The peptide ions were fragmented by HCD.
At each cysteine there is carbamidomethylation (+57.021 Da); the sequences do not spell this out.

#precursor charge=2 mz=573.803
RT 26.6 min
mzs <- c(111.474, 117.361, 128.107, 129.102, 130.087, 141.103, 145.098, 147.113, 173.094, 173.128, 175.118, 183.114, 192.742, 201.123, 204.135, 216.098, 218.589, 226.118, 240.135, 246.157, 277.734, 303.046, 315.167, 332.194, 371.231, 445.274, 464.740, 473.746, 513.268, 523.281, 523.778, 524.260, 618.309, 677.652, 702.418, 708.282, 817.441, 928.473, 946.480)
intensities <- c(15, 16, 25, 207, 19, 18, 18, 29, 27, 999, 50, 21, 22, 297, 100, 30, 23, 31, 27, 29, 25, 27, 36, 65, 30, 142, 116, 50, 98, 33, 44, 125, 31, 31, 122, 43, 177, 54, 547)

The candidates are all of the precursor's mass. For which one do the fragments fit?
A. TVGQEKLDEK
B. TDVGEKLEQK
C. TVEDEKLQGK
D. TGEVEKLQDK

It is C, TVEDEKLQGK. b and y ions with a match: 5 for A, 2 for B, 10 for C and 2 for D.

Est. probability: 99%
Annotation:
147.11: y(1)
204.14: y(2)
332.19: y(3)
445.27: y(4)
702.42: y(6)
817.44: y(7)
946.48: y(8)
473.75: y(8)++
523.28: y(9)++
201.12: b(2)
129.10: y(1)-H2O
130.09: y(1)-NH3
315.17: y(3)-NH3
928.47: y(8)-H2O
464.74: y(8)-H2O++
183.11: b(2)-H2O
173.13: a(2)
371.23: internal EKL